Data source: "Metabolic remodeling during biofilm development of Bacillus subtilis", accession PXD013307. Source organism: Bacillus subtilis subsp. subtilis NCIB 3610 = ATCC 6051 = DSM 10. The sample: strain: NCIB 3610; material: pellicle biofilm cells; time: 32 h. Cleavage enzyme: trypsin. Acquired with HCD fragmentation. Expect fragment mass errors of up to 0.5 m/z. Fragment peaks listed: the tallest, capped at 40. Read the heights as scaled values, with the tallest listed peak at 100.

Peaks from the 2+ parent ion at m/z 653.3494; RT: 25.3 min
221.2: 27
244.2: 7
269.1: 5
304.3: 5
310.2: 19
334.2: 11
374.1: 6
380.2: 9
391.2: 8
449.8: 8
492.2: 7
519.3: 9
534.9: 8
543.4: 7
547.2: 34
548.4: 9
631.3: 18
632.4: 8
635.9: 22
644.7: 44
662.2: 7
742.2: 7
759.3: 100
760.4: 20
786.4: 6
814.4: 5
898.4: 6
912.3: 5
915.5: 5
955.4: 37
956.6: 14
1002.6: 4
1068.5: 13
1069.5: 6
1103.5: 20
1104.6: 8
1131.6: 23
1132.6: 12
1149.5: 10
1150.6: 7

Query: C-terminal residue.
R = arginine.

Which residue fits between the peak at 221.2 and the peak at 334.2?
Taking the difference yields 113.0, in agreement with leucine or isoleucine (L/I), residue mass 113.1.

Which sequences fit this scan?
GYLGRPGLTSER [almost certain, 99%]

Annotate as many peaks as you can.
304.3 y2, 492.2 y4, 662.2 y6, 759.3 y7, 380.2 y7++, 543.4 y10++, 221.2 b2, 334.2 b3, 547.2 b5, 814.4 b8, 1002.6 b10, 1131.6 b11, 742.2 y7-NH3, 955.4 y9-NH3, 1068.5 y10-NH3, 519.3 a5, 1103.5 a11, 644.7 p-H2O++, 548.4 b5 iso1, 760.4 y7 iso1, 956.6 y9-NH3 iso1, 1069.5 y10-NH3 iso1, 1132.6 b11 iso1

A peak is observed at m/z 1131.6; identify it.
Ion: b11. m/z: 1131.6. Corresponds to the first 11 residues (GYLGRPGLTSE), charge 1+.

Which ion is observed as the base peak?
At m/z 759.3 the ion is y7, which denotes the last 7 residues (PGLTSER), charge 1+.